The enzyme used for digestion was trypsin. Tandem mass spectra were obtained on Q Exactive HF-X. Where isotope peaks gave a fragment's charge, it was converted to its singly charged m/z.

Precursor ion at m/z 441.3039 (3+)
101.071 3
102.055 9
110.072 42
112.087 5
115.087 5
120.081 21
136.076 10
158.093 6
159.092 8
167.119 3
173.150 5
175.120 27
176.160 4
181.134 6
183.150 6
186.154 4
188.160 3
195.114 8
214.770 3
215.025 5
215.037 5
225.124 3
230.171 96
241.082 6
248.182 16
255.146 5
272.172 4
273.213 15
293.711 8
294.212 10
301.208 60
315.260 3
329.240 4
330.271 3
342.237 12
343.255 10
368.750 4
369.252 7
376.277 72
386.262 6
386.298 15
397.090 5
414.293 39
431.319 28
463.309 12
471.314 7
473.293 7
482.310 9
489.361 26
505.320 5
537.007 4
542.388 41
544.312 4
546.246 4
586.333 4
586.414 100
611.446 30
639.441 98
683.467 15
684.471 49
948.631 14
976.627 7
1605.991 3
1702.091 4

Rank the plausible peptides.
{"ALK(+229.16)PPPIK(+229.16)": "98%"}

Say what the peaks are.
| m/z | ion |
|---|---|
| 167.12 | b2-H2O |
| 230.17 | whole tag |
| 293.71 | y3^2 |
| 342.24 | y4^2 |
| 368.75 | b5^2 |
| 376.28 | y1 |
| 489.36 | y2 |
| 542.39 | b3 |
| 586.41 | y3 |
| 611.45 | a4 |
| 639.44 | b4 |
| 683.47 | y4 |

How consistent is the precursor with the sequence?
0.0 ppm, based on a calculated m/z of 441.3039.

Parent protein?
X-ray repair cross-complementing protein 6 (XRCC6, P12956), residues 280 to 287.

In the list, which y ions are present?
y1, y2, y3 and y4.

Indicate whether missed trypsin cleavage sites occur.
No.